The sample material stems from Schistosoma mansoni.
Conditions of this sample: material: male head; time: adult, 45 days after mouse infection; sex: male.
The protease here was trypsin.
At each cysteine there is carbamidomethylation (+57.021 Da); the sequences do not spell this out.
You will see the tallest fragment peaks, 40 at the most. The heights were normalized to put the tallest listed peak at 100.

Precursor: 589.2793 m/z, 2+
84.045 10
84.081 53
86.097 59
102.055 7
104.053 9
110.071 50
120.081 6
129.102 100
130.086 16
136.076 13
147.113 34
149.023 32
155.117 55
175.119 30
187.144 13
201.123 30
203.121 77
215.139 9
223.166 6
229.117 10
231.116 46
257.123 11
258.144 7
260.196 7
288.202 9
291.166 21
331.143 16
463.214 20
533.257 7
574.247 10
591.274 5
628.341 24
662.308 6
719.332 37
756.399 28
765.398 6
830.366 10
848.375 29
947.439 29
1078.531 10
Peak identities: y1 +K (147.113), y3 +GS (291.166), y5 +GD (463.214), y6 +Q (591.274), y7 +A (662.308), y8 +G (719.332), y9 +E (848.375), y10 +V (947.439), b2 +VM (231.116), y1-H2O (129.102), y1-NH3 (130.086), y6-NH3 (574.247), y9-H2O (830.366), a2 (203.121), internal GAQ (257.123), Imm-E-H2O (84.045), Imm-K-NH3 (84.081), Imm-E (102.055), Imm-M (104.053)
Likeliest peptide: VMVEGAQGDGSK (99%)
Elemental formula: C47H80N14O19S; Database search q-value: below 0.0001; Neutral mass: 1176.544 Da; Order not fixed by the main ion series: V1-M2, G8-D9, G10-S11